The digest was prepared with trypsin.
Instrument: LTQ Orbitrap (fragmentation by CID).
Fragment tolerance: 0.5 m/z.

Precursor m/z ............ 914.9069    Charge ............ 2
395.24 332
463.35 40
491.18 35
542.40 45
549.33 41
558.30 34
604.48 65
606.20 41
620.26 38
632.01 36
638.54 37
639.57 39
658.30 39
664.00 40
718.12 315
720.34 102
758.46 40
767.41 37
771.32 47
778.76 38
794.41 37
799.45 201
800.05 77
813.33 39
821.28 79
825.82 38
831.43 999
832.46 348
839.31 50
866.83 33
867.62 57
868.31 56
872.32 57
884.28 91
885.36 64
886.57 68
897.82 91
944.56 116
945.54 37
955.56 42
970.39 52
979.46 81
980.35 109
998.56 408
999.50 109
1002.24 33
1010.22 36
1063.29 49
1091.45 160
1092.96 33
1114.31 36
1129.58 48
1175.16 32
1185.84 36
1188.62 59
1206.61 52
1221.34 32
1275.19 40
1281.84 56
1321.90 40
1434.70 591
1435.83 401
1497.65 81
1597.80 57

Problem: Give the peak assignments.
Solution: 549.33 -> y5 | 620.26 -> y6 +A | 831.43 -> y8 +PN | 944.56 -> y9 +I | 1091.45 -> y10 +F | 1206.61 -> y11 +D | 1434.70 -> y13 +PM | 718.12 -> y13 2+ | 799.45 -> y14 2+ +Y | 395.24 -> b3 +C(cam)AY | 998.56 -> b8 | 813.33 -> y8-H2O | 1188.62 -> y11-H2O | 720.34 -> b6-H2O | 980.35 -> b8-H2O | 832.46 -> y8 isotope | 945.54 -> y9 isotope | 999.50 -> b8 isotope | 1435.83 -> y13 isotope

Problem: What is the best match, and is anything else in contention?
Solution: C(cam)AYPMDFIPNASETGR, 99%

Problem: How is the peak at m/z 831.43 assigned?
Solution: The ion at m/z 831.43 is y8, corresponding to the last 8 residues (PNASETGR), charge 1+.

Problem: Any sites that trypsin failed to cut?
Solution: Missed sites: 0.

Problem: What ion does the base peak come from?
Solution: The peak at m/z 831.43 belongs to y8, i.e. the last 8 residues (PNASETGR), charge 1+.